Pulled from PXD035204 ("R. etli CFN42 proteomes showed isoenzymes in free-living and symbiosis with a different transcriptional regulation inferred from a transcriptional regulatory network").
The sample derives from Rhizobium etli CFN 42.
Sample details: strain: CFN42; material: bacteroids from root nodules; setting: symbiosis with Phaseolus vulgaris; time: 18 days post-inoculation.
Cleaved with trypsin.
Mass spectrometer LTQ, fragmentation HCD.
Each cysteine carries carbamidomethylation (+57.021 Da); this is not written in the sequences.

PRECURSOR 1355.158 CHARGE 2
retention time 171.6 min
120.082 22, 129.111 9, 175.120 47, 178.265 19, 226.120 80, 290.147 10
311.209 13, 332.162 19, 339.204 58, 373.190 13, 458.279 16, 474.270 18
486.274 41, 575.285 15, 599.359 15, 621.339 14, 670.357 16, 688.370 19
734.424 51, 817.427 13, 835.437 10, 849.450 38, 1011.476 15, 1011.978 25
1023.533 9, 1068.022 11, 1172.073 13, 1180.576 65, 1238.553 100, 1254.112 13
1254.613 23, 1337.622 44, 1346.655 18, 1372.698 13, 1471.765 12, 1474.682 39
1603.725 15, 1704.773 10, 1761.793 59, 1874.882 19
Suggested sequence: TTFPQIFIGTEHVGGCDDLFALDR
Est. probability: 99%
Alternative assignments: none
Modified residues: only the fixed ones
Elemental formula: C121H181N31O38S
Theoretical neutral mass: 2708.2905 Da
Matched intensity: 94%
Protein match: Glutaredoxin (grxC, Q2K3S5)
Protein's organism: Rhizobium etli
Precursor neutral mass: 2708.301 Da
Residues the ladder does not order: P4-Q5, G14-D17, A21-L22
Annotated peaks:
175.120 y1
290.147 y2
474.270 y4
621.339 y5
734.424 y6
849.450 y7
1238.553 y11
1337.622 y12
1474.682 y13
1603.725 y14
1704.773 y15
1761.793 y16
1874.882 y17
1011.476 y18 2+
1068.022 y19 2+
1180.576 y21 2+
1254.112 y22 2+
575.285 b5
688.370 b6
835.437 b7
1372.698 b12
1471.765 b13
1172.073 y21-NH3 2+
332.162 b3-H2O
670.357 b6-H2O
817.427 b7-H2O
1346.655 parent-NH3 2+
226.120 int PQ
339.204 int PQI
373.190 int FPQ
486.274 int FPQI
599.359 int PQIFI
120.082 F immonium
1011.978 y18 2+ isotope
1254.613 y22 2+ isotope